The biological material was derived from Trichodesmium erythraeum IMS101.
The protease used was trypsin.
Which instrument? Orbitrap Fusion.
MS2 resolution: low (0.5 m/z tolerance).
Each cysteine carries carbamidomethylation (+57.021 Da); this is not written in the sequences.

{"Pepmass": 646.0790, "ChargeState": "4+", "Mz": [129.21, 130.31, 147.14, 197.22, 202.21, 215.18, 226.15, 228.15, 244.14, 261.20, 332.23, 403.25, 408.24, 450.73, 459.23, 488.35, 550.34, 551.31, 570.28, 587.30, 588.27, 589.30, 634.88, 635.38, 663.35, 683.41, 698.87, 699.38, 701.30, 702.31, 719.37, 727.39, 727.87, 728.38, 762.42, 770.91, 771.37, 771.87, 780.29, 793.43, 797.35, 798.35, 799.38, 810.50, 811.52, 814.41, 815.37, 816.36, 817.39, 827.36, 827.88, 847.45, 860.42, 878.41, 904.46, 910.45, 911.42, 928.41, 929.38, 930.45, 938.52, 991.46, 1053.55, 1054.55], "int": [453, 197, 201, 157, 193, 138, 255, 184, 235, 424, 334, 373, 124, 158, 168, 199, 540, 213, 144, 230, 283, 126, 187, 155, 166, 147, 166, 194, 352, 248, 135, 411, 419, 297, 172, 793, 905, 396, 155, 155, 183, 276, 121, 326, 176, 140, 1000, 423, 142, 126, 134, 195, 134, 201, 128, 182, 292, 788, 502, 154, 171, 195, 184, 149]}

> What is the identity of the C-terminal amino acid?
Lysine [K].

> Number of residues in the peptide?
25 residues long.

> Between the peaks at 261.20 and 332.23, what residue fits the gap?
The step is 71.03; alanine (A) has residue mass 71.04 and matches it.

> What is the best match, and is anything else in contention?
LNGGKDDDLLSGGASQDKFIFAANK - 99%

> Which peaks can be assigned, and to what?
y1-H2O = 129.21 | y1 = 147.14 | y4(2+) = 202.21 | b2 = 228.15 | y2-NH3 = 244.14 | y2 = 261.20 | y3 = 332.23 | y4 = 403.25 | b8(2+) = 408.24 | y5 = 550.34 | y5 13C = 551.31 | y6 = 663.35 | y13(2+) = 698.87 | b15(2+) = 701.30 | y14(2+) = 727.87 | y15(2+) = 771.37 | y7-NH3 = 793.43 | b8-H2O = 797.35 | b8-NH3 = 798.35 | b8-NH3 13C = 799.38 | y7 = 810.50 | y7 13C = 811.52 | b8 = 815.37 | b8 13C = 816.36 | y16(2+) = 827.36 | b9-H2O = 910.45 | b9-NH3 = 911.42 | b9 = 928.41 | b9 13C = 929.38 | y8 = 938.52 | y9 = 1053.55 | y9 13C = 1054.55

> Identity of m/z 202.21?
It is y4(2+) at m/z 202.21: the last 4 residues (AANK), charge 2+.

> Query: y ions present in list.
y1, y2, y3, y4, y5, y6, y7, y8, y9, y13, y14, y15 and y16.

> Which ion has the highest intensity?
m/z 815.37 is b8: the first 8 residues (LNGGKDDD), charge 1+.

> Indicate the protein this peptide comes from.
Hemolysin-type calcium-binding region (Tery_0419, Q119E3), residues 893 to 917 (other genes whose proteins hold it: 1).